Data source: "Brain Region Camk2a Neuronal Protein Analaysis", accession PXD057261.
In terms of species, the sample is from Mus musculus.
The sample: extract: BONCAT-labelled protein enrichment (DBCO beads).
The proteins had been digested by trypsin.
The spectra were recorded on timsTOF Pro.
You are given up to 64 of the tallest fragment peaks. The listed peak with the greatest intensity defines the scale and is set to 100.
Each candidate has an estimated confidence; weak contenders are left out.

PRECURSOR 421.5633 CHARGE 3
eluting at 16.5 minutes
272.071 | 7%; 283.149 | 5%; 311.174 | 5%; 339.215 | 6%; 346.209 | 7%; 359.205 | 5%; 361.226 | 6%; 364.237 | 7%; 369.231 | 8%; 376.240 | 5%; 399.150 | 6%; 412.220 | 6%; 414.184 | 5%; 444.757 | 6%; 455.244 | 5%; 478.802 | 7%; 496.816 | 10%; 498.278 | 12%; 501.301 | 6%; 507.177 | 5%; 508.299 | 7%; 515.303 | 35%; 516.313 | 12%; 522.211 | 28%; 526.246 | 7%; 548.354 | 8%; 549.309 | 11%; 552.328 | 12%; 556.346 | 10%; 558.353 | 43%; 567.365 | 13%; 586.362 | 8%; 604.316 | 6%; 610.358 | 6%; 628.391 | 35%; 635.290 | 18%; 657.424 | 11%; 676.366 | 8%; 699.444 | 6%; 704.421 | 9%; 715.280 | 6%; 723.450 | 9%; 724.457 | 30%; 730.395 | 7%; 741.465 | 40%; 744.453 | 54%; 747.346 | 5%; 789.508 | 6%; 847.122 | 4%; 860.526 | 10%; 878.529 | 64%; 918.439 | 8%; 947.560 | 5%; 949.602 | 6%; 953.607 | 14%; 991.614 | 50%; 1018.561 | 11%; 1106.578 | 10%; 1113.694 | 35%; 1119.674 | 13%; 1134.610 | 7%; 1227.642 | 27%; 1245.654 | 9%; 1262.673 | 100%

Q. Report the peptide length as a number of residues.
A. Its length is 10 residues.

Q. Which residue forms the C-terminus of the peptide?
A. Arginine, i.e. R.

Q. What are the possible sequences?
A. C(+39.99)QLHLLPSRR
Estimated probability: 90%

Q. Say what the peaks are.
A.
* 272.071 = b2
* 498.278 = y4-NH3
* 515.303 = y4
* 522.211 = b4
* 628.391 = y5
* 635.290 = b5
* 723.450 = y6-H2O
* 724.457 = y6-NH3
* 741.465 = y6
* 860.526 = y7-H2O
* 878.529 = y7
* 991.614 = y8
* 1119.674 = y9
* 1262.673 = prec